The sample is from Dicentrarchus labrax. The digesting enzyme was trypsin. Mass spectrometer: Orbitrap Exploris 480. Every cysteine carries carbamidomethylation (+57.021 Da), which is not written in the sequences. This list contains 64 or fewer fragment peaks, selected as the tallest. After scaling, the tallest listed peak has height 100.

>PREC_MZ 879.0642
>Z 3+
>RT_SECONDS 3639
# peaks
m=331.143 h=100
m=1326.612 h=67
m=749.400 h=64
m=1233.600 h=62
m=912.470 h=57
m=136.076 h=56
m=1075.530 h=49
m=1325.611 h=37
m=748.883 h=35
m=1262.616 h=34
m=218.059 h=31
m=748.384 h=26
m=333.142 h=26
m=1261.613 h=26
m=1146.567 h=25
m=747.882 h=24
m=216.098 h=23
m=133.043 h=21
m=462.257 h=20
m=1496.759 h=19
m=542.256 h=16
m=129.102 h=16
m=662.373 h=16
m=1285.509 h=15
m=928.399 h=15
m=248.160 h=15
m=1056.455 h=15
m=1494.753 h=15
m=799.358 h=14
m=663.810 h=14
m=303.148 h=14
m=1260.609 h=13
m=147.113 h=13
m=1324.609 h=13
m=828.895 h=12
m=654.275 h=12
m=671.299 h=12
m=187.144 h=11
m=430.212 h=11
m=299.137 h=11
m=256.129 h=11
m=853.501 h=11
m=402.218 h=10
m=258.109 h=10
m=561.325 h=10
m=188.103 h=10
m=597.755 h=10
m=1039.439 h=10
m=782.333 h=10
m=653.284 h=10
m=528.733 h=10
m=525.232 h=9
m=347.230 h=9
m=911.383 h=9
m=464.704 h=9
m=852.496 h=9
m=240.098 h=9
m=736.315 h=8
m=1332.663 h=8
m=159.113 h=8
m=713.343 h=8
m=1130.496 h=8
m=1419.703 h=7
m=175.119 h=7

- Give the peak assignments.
  129.10  y1-H2O
133.04  imm(C(cam))
136.08  imm(Y)
147.11  y1
188.10  a2
216.10  b2
240.10  int. EQ-H2O
248.16  y2
256.13  int. TGP
258.11  int. EQ
347.23  y3
462.26  y4
525.23  b6-NH3
542.26  b6
561.33  y5
653.28  b7-H2O
654.28  b7-NH3
662.37  y6
671.30  b7
749.40  y7
782.33  b8-NH3
799.36  b8
911.38  b9-NH3
912.47  y8
928.40  b9
1039.44  b10-NH3
1056.46  b10
1075.53  y9
1146.57  y10
1233.60  y11
1285.51  b12-H2O
1332.66  y12
1419.70  y13

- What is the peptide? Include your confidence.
  NTGPTAEQEQCSVSAYYSTVDVTK 0.99

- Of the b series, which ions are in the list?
  b2, b6, b7, b8, b9 and b10.